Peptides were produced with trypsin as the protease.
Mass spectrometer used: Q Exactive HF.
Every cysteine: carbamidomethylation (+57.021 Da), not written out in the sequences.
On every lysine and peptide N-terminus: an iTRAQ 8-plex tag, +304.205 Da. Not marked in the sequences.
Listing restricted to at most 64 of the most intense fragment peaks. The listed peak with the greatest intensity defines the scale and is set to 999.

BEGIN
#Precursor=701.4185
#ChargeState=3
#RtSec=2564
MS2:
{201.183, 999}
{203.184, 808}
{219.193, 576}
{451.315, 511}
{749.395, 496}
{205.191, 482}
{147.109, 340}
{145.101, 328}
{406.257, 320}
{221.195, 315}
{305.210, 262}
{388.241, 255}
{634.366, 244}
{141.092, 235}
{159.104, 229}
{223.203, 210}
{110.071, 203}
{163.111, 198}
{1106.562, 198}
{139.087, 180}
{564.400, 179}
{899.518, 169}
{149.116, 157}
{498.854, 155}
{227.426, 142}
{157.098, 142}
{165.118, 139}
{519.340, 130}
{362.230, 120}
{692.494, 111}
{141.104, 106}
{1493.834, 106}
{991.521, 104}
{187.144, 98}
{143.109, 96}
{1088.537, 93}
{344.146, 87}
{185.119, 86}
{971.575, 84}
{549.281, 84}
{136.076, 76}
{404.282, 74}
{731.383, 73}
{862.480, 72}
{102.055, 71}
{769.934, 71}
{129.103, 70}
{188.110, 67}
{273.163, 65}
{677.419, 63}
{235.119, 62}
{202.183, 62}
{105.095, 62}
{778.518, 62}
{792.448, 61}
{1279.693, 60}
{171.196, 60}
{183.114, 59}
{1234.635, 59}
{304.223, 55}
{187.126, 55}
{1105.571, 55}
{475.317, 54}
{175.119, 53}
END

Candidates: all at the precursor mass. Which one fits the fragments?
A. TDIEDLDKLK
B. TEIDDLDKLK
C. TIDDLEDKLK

C. Matched b and y fragment ions: 8 for A, 7 for B and 13 for C.

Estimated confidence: 99%
What each peak is: 102.055 is Imm-E | 305.210 is tag ion | 344.146 is int IDD | 406.257 is b1 | 451.315 is y1 | 498.854 is y3++ | 519.340 is b2 | 564.400 is y2 | 634.366 is b3 | 677.419 is y6++ | 731.383 is b4-H2O | 749.395 is b4 | 769.934 is b8++ | 792.448 is y8++ | 862.480 is b5 | 991.521 is b6 | 1088.537 is b7-H2O | 1106.562 is b7